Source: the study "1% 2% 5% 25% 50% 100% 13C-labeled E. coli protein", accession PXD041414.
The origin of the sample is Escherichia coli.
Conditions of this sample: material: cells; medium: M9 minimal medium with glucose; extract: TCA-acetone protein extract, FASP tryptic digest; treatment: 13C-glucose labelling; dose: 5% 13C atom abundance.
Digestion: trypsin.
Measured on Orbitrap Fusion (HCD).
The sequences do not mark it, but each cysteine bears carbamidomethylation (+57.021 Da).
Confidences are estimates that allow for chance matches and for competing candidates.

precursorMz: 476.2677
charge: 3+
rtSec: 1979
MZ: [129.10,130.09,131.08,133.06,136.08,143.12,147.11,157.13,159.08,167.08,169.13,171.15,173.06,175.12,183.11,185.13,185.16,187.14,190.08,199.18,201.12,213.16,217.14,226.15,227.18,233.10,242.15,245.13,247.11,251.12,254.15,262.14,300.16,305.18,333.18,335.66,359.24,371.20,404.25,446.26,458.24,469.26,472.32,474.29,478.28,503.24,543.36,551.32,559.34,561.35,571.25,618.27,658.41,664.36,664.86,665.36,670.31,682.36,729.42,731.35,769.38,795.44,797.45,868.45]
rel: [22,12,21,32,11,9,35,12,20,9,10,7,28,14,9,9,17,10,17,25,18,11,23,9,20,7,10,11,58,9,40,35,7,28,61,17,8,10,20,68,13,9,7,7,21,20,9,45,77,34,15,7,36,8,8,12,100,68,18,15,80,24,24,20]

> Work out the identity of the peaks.
147.11 -> y1 +K; 262.14 -> y2 +D; 333.18 -> y3 +A; 446.26 -> y4 +L; 559.34 -> y5 +L; 658.41 -> y6 +V; 664.36 -> y12^2; 458.24 -> b4; 670.31 -> b6 +PD; 335.66 -> b6^2; 769.38 -> b7 +V; 868.45 -> b8 +V; 129.10 -> y1-18; 130.09 -> y1-17; 300.16 -> internal-LAD; 664.86 -> y12^2 M+1; 665.36 -> y12^2 M+2

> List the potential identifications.
VSRDPDVVLLADK (99%)